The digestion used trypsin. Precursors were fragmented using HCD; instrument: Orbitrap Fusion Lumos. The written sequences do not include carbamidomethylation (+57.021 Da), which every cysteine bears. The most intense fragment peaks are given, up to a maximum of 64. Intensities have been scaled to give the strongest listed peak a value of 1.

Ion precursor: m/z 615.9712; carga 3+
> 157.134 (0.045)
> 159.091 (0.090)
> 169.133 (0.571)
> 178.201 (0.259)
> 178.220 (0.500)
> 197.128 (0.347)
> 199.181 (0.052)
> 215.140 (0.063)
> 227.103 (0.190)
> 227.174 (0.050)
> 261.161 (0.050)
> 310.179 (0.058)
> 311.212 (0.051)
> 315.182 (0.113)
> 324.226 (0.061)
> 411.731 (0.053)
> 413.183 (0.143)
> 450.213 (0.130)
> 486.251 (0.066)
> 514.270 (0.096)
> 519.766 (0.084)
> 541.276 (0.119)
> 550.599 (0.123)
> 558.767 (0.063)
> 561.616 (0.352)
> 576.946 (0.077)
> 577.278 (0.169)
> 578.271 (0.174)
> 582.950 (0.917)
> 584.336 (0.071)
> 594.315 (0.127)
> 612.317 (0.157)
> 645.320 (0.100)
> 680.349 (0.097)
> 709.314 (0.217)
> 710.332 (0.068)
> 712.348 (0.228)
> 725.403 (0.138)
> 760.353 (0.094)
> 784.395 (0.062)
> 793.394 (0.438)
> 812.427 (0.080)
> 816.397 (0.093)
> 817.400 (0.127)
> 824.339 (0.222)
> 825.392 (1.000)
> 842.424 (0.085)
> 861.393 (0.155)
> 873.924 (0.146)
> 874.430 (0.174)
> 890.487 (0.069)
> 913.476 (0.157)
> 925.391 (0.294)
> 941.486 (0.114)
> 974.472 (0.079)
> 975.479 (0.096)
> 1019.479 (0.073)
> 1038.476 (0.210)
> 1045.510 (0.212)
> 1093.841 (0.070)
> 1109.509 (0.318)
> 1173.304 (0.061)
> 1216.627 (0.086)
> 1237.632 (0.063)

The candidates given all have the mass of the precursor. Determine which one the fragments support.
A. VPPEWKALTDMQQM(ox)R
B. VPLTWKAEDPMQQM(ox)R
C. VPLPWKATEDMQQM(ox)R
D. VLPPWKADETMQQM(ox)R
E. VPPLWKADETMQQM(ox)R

The answer is A. The b and y ions that match come to 11 for A, 6 for B, 7 for C, 4 for D and 6 for E.

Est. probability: 0.99
Explained peaks: imm(W) 159.091 | a2 169.133 | b2 197.128 | int. PEW 413.183 | y3 450.213 | y4-CH4SO 514.270 | int. PEWK 541.276 | y13^3 550.599 | y4 578.271 | y14^3 582.950 | int. PEWKA 612.317 | y11-CH4SO^2 680.349 | y5 709.314 | y11^2 712.348 | int. PEWKAL 725.403 | y13-CH4SO^2 793.394 | y13-H2O^2 816.397 | y6 824.339 | y13^2 825.392 | y7-CH4SO 861.393 | y14^2 873.924 | y14^2 M+1 874.430 | y7 925.391 | y8-CH4SO 974.472 | y8-CH4SO M+1 975.479 | y8 1038.476 | y9-CH4SO 1045.510 | y9 1109.509